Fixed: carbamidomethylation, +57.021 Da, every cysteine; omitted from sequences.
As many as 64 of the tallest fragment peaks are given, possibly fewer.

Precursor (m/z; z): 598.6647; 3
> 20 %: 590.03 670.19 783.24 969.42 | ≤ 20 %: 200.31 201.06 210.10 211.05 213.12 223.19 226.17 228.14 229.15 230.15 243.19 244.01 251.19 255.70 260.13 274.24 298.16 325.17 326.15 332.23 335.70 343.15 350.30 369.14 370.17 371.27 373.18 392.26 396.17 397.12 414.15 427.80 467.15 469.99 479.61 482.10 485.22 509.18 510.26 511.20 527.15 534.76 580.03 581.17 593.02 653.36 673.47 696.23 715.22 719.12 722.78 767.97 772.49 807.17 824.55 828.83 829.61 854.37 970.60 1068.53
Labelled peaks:
  260.13 y2 +LK
  673.47 y11 2+
  772.49 y13 2+ +VV
  251.19 b2 +HI
  350.30 b3 +V
  767.97 b13 2+
  824.55 b14 2+ +L
  243.19 y2-NH3
  332.23 b3-H2O
  223.19 a2
Proposed peptide: HIVVKDEEEAREVLK 90%
Molecular formula: C78H132N22O26
Calculated monoisotopic mass: 1792.9683 Da
Intensity explained: 12%
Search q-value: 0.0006
From protein: Putative peptidyl-prolyl cis-trans isomerase YacD (yacD, P37566)
Precursor neutral mass: 1792.972 Da
Order not shown by the fragments: H1-I2, K5-V13

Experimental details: The sample was prepared from Bacillus subtilis subsp. subtilis NCIB 3610 = ATCC 6051 = DSM 10. The sample: strain: NCIB 3610; material: pellicle biofilm cells; time: 32 h. Proteins were proteolysed with trypsin. Spectra were acquired by HCD fragmentation. Fragments were measured at unit resolution, so match them within 0.5 m/z.